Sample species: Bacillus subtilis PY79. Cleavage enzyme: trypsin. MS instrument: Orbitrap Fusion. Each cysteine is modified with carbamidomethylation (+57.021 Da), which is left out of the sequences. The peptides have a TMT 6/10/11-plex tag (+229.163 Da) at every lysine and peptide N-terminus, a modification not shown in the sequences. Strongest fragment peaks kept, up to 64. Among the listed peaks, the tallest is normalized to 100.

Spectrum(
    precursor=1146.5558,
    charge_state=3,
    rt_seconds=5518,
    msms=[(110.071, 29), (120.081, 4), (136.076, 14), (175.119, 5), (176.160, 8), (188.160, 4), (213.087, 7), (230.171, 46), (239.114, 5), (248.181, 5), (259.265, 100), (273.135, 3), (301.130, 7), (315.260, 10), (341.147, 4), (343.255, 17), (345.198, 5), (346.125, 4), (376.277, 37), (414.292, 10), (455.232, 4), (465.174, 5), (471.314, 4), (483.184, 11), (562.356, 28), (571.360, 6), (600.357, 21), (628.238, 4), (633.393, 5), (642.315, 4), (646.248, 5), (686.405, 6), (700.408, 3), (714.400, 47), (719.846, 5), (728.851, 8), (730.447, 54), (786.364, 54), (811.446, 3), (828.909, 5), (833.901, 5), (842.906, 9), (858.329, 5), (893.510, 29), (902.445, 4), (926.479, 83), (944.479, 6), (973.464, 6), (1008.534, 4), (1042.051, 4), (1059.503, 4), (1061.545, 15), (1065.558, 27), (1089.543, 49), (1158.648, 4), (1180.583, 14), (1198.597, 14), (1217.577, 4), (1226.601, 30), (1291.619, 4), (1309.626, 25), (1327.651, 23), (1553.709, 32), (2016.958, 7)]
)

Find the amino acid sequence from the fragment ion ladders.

The precursor at m/z 1146.5558 with charge 3+ has a neutral mass of 3436.646 Da.

In the y series, reading runs from the C-terminus and begins at water plus a proton (19.018):
y1 376.277: +357.259 = K(+229.16)
y2 562.356: +186.079 = W
y3 633.393: +71.037 = A
y4 730.447: +97.054 = P
y5 893.510: +163.063 = Y
y6 1008.534: +115.024 = D
y7 1065.558: +57.024 = G
Last y ion to MH+: 2372.09 = a stretch of undetermined residues

b series, N-terminal residue first, counted from a proton (1.007):
b1 343.255: +342.248 = L/I with the terminal +229.16
b2 414.292: +71.037 = A
b3 471.314: +57.022 = G
b4 600.357: +129.043 = E
b5 714.400: +114.043 = N
b6 811.446: +97.046 = P
b7 926.479: +115.033 = D
b8 1089.543: +163.064 = Y
b9 1226.601: +137.058 = H
b10 1327.651: +101.050 = T
b? 2016.958: +689.307 = a stretch of undetermined residues

The complement of y 1065.558 lies 356.14 from b 2016.958: a stretch of undetermined residues

That gives LAGENPDYHT<gap 689.307><gap 356.14>GDYPAWK; these steps do not settle the rest. Each L may be isoleucine.

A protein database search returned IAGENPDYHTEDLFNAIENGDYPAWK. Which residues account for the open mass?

- EDLFNA: calculated 689.302, observed 689.307
- IEN: calculated 356.170, observed 356.14
Calculated mass 3436.662 Da; observed 3436.646 Da.

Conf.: 0.90
Peak annotations:
* 110.071 = H immonium
* 120.081 = F immonium
* 136.076 = Y immonium
* 213.087 = int PD
* 230.171 = intact tag
* 239.114 = int HT
* 273.135 = int YH-CO
* 301.130 = int YH
* 315.260 = a1
* 341.147 = int ENP
* 343.255 = b1
* 346.125 = int TED
* 376.277 = y1
* 414.292 = b2
* 471.314 = b3
* 483.184 = int HTED
* 562.356 = y2
* 600.357 = b4
* 633.393 = y3
* 686.405 = a5
* 714.400 = b5
* 719.846 = b11-H2O^2+
* 728.851 = b11^2+
* 730.447 = y4
* 786.364 = b12^2+
* 811.446 = b6
* 833.901 = b13-H2O^2+
* 842.906 = b13^2+
* 893.510 = y5
* 926.479 = b7
* 973.464 = b15^2+
* 1008.534 = y6
* 1061.545 = a8
* 1065.558 = y7
* 1089.543 = b8
* 1226.601 = b9
* 1291.619 = y9-NH3
* 1327.651 = b10
* 1553.709 = b12-H2O
* 2016.958 = b16